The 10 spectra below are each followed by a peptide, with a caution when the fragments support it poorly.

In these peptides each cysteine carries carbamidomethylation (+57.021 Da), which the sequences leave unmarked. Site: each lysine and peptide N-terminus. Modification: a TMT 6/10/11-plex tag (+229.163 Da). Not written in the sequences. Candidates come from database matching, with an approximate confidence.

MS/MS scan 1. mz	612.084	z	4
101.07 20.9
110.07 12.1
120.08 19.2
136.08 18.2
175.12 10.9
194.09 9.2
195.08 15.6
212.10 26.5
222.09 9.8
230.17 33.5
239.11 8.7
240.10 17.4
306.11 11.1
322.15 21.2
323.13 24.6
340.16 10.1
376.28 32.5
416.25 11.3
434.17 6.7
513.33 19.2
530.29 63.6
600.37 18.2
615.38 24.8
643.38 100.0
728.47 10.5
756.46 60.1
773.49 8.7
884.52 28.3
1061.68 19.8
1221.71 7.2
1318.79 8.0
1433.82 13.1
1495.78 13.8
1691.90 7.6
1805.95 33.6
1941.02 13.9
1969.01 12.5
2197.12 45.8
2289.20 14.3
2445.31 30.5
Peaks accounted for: 175.12 (y1) | 1061.68 (b5) | 1221.71 (b6) | 1495.78 (b8) | 2445.31 (precursor) | 120.08 (Imm-F) | 136.08 (Imm-Y) | 230.17 (tag ion)
Possible peptides:
* KVFLDCCNYITELRR, 0.90
PTMs: only the fixed ones
Calculated monoisotopic mass: 2444.3074 Da
Share of listed intensity explained: 18%
Bonds covered: 4 of 14
Protein match: Complement C3 (C3, P01024)

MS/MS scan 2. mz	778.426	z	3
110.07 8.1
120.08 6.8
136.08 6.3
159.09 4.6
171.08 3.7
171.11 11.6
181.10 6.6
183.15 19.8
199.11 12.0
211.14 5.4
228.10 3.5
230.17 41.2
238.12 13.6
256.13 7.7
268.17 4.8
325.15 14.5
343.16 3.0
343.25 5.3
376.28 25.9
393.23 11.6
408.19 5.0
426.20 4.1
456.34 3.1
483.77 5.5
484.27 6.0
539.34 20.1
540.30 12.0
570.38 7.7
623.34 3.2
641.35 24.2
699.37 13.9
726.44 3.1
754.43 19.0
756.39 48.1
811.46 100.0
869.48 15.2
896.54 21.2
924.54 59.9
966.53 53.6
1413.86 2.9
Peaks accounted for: 376.28 (y1) | 539.34 (y2) | 699.37 (y3) | 756.39 (y4) | 869.48 (y5) | 966.53 (y6) | 483.77 (y6^2) | 393.23 (b1) | 540.30 (b2) | 641.35 (b3) | 754.43 (b4) | 811.46 (b5) | 924.54 (b6) | 623.34 (b3-H2O) | 726.44 (a4) | 896.54 (a6) | 171.11 (internal LG) | 181.10 (internal PT-H2O) | 183.15 (internal LP-CO) | 199.11 (internal PT) | 211.14 (internal LP) | 238.12 (internal PTG-H2O) | 256.13 (internal PTG) | 268.17 (internal GLP) | 343.16 (internal PTGS) | 120.08 (Imm-F) | 136.08 (Imm-Y) | 230.17 (tag ion) | 484.27 (y6^2 M+1)
Possible peptides:
* YFTLGLPTGSTPLGCYK, 0.99
PTMs: only the fixed ones
Calculated monoisotopic mass: 2332.2543 Da
Share of listed intensity explained: 90%
Bonds covered: 12 of 16

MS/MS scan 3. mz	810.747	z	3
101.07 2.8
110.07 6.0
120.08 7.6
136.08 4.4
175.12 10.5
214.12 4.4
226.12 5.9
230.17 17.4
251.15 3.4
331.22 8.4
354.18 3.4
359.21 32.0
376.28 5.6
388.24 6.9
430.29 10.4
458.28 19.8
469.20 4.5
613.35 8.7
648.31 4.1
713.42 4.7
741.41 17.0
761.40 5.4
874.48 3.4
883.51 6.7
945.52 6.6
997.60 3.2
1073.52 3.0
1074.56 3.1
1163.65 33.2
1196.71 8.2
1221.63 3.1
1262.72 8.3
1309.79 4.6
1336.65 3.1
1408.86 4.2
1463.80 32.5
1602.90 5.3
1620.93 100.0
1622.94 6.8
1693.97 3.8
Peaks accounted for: 175.12 (y1) | 648.31 (y5) | 761.40 (y6) | 874.48 (y7) | 945.52 (y8) | 1074.56 (y9) | 1221.63 (y10) | 1336.65 (y11) | 388.24 (b2) | 613.35 (b4) | 741.41 (b5) | 713.42 (a5) | 101.07 (Imm-Q) | 120.08 (Imm-F) | 230.17 (tag ion)
Possible peptides:
* ASPQQPQQDFEALLAECLR, 0.99
PTMs: only the fixed ones
Calculated monoisotopic mass: 2429.2212 Da
Share of listed intensity explained: 24%
Bonds covered: 11 of 18
Protein match: Calpain-14 (CAPN14, A8MX76)

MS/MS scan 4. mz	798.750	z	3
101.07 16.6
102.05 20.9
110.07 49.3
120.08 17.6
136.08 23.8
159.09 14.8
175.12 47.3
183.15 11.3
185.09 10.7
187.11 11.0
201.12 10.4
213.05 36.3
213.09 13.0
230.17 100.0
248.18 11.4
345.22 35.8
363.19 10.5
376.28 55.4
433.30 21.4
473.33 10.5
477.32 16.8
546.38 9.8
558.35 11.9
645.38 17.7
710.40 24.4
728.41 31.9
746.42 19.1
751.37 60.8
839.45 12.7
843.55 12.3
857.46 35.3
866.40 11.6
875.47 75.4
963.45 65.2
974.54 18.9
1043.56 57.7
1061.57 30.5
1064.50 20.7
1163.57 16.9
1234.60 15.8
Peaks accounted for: 175.12 (y1) | 345.22 (y3) | 751.37 (y7) | 866.40 (y8) | 963.45 (y9) | 1064.50 (y10) | 1163.57 (y11) | 1234.60 (y12) | 558.35 (b4) | 645.38 (b5) | 746.42 (b6) | 875.47 (b7) | 974.54 (b8) | 1061.57 (b9) | 728.41 (b6-H2O) | 857.46 (b7-H2O) | 1043.56 (b9-H2O) | 473.33 (a3) | 185.09 (internal PD-CO) | 187.11 (internal VS) | 201.12 (internal TV) | 213.09 (internal PD) | 102.05 (Imm-E) | 136.08 (Imm-Y) | 230.17 (tag ion)
Possible peptides:
* ATVGSTEVSVAVTPDGYADAVR, 0.99
PTMs: only the fixed ones
Calculated monoisotopic mass: 2393.2277 Da
Share of listed intensity explained: 71%
Bonds covered: 14 of 21

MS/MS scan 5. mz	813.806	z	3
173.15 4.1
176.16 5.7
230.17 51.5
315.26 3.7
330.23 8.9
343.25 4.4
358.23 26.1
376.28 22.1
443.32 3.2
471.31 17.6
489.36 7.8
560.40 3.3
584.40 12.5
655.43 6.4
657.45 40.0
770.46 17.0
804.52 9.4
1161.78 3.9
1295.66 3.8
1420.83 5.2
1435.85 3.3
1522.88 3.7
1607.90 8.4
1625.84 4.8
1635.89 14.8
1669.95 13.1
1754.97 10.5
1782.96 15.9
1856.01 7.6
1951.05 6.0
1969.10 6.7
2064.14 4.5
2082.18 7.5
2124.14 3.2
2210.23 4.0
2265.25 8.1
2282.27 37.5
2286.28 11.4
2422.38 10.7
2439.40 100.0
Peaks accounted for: 376.28 (y1) | 489.36 (y2) | 560.40 (y3) | 657.45 (y4) | 804.52 (y5) | 1161.78 (y6) | 1435.85 (y8) | 1522.88 (y9) | 1669.95 (y10) | 1856.01 (y12) | 1969.10 (y13) | 2082.18 (y14) | 358.23 (b1) | 471.31 (b2) | 584.40 (b3) | 655.43 (b4) | 770.46 (b5) | 1635.89 (b10) | 1782.96 (b11) | 1951.05 (b13) | 2064.14 (b14) | 330.23 (a1) | 443.32 (a2) | 1607.90 (a10) | 1754.97 (a11) | 2439.40 (precursor) | 230.17 (tag ion)
Possible peptides:
* QLLADFSCNKFPAIK, 0.99
PTMs: only the fixed ones
Calculated monoisotopic mass: 2438.3964 Da
Share of listed intensity explained: 80%
Bonds covered: 13 of 14
Protein match: Protein-glutamine gamma-glutamyltransferase E (TGM3, Q08188)

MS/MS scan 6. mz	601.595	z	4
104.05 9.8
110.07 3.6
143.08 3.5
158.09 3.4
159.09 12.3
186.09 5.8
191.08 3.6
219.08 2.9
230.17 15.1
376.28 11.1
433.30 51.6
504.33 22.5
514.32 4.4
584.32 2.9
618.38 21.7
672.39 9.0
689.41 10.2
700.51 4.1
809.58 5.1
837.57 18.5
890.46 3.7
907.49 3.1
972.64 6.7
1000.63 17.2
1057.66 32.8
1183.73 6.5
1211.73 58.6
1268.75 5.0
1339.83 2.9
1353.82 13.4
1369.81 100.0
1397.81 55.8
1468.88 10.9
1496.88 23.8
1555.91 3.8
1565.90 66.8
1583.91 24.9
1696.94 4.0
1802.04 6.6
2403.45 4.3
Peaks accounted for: 376.28 (y1) | 433.30 (y2) | 504.33 (y3) | 618.38 (y4) | 689.41 (y5) | 907.49 (y7) | 700.51 (b2) | 837.57 (b3) | 1000.63 (b4) | 1057.66 (b5) | 1211.73 (b7) | 1397.81 (b8) | 1496.88 (b9) | 1583.91 (b10) | 672.39 (y5-NH3) | 890.46 (y7-NH3) | 1565.90 (b10-H2O) | 1696.94 (b11-H2O) | 809.58 (a3) | 972.64 (a4) | 1183.73 (a7) | 1369.81 (a8) | 1468.88 (a9) | 1555.91 (a10) | 158.09 (internal AN-CO) | 186.09 (internal AN) | 191.08 (internal SM-CO) | 219.08 (internal SM) | 104.05 (Imm-M) | 110.07 (Imm-H) | 159.09 (Imm-W) | 230.17 (tag ion)
Possible peptides:
* LKHYGPGWVSMANAGK, 0.99
PTMs: only the fixed ones
Calculated monoisotopic mass: 2402.3501 Da
Share of listed intensity explained: 94%
Bonds covered: 13 of 15
Protein match: Peptidyl-prolyl cis-trans isomerase B (PPIB, P23284)

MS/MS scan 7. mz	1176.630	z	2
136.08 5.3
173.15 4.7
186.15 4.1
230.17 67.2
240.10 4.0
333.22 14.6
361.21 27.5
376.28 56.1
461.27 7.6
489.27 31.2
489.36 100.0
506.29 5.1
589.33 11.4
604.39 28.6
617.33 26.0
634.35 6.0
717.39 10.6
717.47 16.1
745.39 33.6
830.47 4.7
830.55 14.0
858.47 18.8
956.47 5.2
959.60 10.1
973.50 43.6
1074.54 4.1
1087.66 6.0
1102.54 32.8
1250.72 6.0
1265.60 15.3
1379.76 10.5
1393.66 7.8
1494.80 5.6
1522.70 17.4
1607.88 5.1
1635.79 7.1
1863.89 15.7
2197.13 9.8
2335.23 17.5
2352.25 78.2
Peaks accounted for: 376.28 (y1) | 489.36 (y2) | 604.39 (y3) | 717.47 (y4) | 830.55 (y5) | 959.60 (y6) | 1087.66 (y7) | 1250.72 (y8) | 1379.76 (y9) | 1607.88 (y11) | 361.21 (b1) | 489.27 (b2) | 617.33 (b3) | 745.39 (b4) | 858.47 (b5) | 973.50 (b6) | 1102.54 (b7) | 1265.60 (b8) | 1393.66 (b9) | 1522.70 (b10) | 1635.79 (b11) | 1863.89 (b13) | 956.47 (b6-NH3) | 333.22 (a1) | 461.27 (a2) | 589.33 (a3) | 717.39 (a4) | 830.47 (a5) | 1074.54 (a7) | 2352.25 (precursor) | 136.08 (Imm-Y) | 230.17 (tag ion)
Possible peptides:
* MQQQLDEYQELLDIK, 0.99
PTMs: only the fixed ones
Calculated monoisotopic mass: 2351.2448 Da
Share of listed intensity explained: 93%
Bonds covered: 14 of 14
Protein match: Prelamin-A/C (LMNA, P02545)

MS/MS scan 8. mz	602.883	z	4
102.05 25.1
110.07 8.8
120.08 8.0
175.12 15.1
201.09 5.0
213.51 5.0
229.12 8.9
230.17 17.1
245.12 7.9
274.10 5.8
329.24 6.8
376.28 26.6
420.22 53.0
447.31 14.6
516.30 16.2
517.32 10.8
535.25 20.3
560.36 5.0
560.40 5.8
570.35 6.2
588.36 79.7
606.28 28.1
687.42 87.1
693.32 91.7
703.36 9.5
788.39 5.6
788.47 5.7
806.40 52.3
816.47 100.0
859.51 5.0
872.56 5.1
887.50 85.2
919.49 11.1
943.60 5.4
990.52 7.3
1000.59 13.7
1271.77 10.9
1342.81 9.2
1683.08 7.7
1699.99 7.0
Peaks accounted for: 376.28 (y1) | 447.31 (y2) | 560.40 (y3) | 1683.08 (y11) | 516.30 (b3) | 102.05 (Imm-E) | 230.17 (tag ion)
Possible peptides:
* SAQPLPLKIEELALAK, 0.90
PTMs: only the fixed ones
Calculated monoisotopic mass: 2407.5023 Da
Share of listed intensity explained: 13%
Bonds covered: 5 of 15
Protein match: Apoptotic chromatin condensation inducer in the nucleus (ACIN1, Q9UKV3)

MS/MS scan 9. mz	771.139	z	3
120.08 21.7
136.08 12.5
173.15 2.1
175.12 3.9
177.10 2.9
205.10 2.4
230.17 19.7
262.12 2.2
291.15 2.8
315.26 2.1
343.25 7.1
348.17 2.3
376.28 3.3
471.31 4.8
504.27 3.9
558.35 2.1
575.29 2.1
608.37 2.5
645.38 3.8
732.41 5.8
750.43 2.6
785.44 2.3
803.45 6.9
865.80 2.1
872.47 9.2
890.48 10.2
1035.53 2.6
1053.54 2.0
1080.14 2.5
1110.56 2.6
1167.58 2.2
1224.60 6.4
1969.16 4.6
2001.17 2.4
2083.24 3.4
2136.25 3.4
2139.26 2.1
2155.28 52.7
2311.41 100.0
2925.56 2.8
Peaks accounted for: 376.28 (y1) | 1969.16 (y10) | 343.25 (b1) | 608.37 (b6-H2O^2) | 315.26 (a1) | 2311.41 (precursor) | 136.08 (Imm-Y) | 230.17 (tag ion)
Possible peptides:
* LLEQYKEESKK, 0.60

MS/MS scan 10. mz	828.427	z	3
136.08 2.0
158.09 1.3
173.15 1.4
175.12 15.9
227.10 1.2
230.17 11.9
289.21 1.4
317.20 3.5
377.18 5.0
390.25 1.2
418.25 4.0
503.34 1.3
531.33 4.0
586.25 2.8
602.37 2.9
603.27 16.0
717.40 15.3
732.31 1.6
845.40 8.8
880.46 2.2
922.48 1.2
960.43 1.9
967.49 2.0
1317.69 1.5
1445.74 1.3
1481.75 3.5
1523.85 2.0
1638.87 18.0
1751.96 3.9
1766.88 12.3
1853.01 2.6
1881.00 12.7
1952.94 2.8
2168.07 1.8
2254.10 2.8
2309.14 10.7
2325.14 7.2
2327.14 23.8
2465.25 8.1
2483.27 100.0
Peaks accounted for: 175.12 (y1) | 377.18 (y3) | 603.27 (y5) | 732.31 (y6) | 845.40 (y7) | 960.43 (y8) | 1317.69 (y9) | 1445.74 (y10) | 1766.88 (y13) | 1952.94 (y15) | 317.20 (b1) | 418.25 (b2) | 531.33 (b3) | 602.37 (b4) | 717.40 (b5) | 880.46 (b6) | 967.49 (b7) | 1523.85 (b10) | 1638.87 (b11) | 1751.96 (b12) | 1881.00 (b13) | 2309.14 (b17) | 158.09 (y1-NH3) | 586.25 (y5-NH3) | 289.21 (a1) | 390.25 (a2) | 503.34 (a3) | 1853.01 (a13) | 2483.27 (precursor) | 227.10 (internal EP) | 136.08 (Imm-Y) | 230.17 (tag ion)
Possible peptides:
* STLADYSAQKDLEPESDR, 0.99
PTMs: only the fixed ones
Calculated monoisotopic mass: 2482.2593 Da
Share of listed intensity explained: 85%
Bonds covered: 15 of 17
Protein match: Apoptotic chromatin condensation inducer in the nucleus (ACIN1, Q9UKV3)

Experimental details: The specimen is from Homo sapiens. Digestion enzyme: trypsin. Spectra from Q Exactive HF-X. These are deconvoluted peaks, so an ion of higher charge, the precursor included, can appear at its 1+ m/z.